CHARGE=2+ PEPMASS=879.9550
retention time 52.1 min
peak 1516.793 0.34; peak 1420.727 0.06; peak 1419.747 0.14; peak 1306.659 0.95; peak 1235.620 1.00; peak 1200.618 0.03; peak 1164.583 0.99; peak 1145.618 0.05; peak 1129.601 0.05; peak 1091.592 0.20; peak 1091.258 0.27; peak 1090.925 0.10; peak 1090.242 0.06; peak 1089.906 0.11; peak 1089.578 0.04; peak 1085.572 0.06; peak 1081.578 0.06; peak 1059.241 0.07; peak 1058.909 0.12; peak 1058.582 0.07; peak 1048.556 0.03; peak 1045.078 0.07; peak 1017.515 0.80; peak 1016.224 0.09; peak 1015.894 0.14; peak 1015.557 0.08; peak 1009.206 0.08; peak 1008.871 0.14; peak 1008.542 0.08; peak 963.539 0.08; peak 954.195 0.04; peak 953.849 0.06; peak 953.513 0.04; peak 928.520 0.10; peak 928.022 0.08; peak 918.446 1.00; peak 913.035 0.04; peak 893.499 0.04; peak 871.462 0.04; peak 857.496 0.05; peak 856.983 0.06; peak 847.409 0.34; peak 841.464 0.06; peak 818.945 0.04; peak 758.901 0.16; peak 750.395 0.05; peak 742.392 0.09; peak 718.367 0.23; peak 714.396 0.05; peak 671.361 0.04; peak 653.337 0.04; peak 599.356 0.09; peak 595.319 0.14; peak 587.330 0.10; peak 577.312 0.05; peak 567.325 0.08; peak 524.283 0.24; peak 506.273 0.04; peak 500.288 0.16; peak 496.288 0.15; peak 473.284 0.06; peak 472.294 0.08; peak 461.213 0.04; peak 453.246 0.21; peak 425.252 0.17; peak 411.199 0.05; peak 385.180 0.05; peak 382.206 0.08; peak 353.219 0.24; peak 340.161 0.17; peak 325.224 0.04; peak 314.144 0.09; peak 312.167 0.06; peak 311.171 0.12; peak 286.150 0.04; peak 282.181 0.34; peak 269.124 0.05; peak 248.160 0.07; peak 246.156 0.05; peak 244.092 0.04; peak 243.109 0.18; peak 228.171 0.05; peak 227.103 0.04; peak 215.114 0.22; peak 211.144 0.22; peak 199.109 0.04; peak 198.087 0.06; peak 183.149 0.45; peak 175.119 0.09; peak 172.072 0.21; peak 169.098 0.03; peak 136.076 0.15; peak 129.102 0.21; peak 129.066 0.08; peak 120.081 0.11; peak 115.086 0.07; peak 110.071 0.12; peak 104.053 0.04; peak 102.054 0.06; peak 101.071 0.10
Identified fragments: 175.119 is y1 +R; 246.156 is y2 +A; 473.284 is y4 +NL; 587.330 is y5 +N; 718.367 is y6 +M; 847.409 is y7 +E; 918.446 is y8 +A; 1017.515 is y9 +V; 1164.583 is y10 +F; 1235.620 is y11 +A; 1306.659 is y12 +A; 1419.747 is y13 +I; 1516.793 is y14 +P; 758.901 is y14 2+; 172.072 is b3 +GGG; 243.109 is b4 +A; 340.161 is b5 +P; 453.246 is b6 +I; 524.283 is b7 +A; 595.319 is b8 +A; 742.392 is b9 +F; 841.464 is b10 +V; 750.395 is y14-NH3 2+; 506.273 is b7-H2O; 577.312 is b8-H2O; 215.114 is a4; 312.167 is a5; 425.252 is a6; 496.288 is a7; 567.325 is a8; 714.396 is a9; 101.071 is GA-CO internal; 129.066 is GA internal; 169.098 is AP internal; 183.149 is PI-CO internal; 211.144 is PI internal; 282.181 is API internal; 353.219 is APIA internal; 500.288 is PIAAF internal; 599.356 is PIAAFV internal; 102.054 is immonium E; 104.053 is immonium M; 120.081 is immonium F
ID: GGGAPIAAFVAEMNNLAR, probability 99%
Calculated monoisotopic mass: 1757.8883 Da | Mass error: +4.1 ppm | Bonds covered: 14 of 17 | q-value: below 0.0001 | From protein: Peptidase S11 D-alanyl-D-alanine carboxypeptidase 1 (Amuc_1480, B2UL29) | Organism: Akkermansia muciniphila | Order not fixed by the main ion series: N15-L16

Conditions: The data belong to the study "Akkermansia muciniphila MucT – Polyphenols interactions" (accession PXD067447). Derived from Akkermansia muciniphila ATCC BAA-835. Experimental condition: strain: MucT (ATCC BAA-835); material: cells; medium: basal medium; treatment: vehicle control; time: 21 h. Proteins were cut into peptides with trypsin. Precursors were fragmented using HCD; instrument: Orbitrap Exploris 480.